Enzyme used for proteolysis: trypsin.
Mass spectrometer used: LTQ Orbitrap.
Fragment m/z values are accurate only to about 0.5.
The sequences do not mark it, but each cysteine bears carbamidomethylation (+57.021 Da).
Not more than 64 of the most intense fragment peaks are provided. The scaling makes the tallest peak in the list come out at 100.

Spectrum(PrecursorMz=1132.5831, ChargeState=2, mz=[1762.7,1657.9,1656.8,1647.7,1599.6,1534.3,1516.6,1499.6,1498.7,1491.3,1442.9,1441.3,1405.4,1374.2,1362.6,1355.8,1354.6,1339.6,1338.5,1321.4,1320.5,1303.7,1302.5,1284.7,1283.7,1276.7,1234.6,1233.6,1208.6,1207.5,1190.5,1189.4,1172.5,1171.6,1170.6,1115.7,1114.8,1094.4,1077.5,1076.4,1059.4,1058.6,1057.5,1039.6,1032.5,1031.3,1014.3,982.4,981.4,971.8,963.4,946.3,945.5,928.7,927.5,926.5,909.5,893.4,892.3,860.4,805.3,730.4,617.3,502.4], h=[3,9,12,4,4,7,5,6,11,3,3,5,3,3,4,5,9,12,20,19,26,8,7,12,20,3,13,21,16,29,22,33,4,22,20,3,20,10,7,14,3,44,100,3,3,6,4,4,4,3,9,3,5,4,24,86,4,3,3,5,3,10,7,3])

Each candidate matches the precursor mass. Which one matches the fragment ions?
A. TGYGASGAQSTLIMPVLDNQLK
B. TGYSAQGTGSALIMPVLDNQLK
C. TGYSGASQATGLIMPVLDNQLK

The peptide is TGYSAQGTGSALIMPVLDNQLK (B). Per candidate, the matched b and y ions number 16 for A, 22 for B and 17 for C.

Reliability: very high
Peak annotations:
- y4, 502.4
- y5, 617.3
- y6, 730.4
- b9-H2O, 805.3
- b10-H2O, 892.3
- y8-NH3, 909.5
- y8, 926.5
- y8 isotope, 927.5
- b11-H2O, 963.4
- b11, 981.4
- y9-H2O, 1039.6
- y9, 1057.5
- y9 isotope, 1058.6
- b12-H2O, 1076.4
- b12, 1094.4
- y10, 1170.6
- b13-H2O, 1189.4
- b13, 1207.5
- b13 isotope, 1208.6
- y11, 1283.7
- y11 isotope, 1284.7
- b14-H2O, 1320.5
- b14-H2O isotope, 1321.4
- b14, 1338.5
- b14 isotope, 1339.6
- y12, 1354.6
- y12 isotope, 1355.8
- y14, 1498.7
- y14 isotope, 1499.6
- b16-H2O, 1516.6
- b17, 1647.7
- y16, 1656.8
- y16 isotope, 1657.9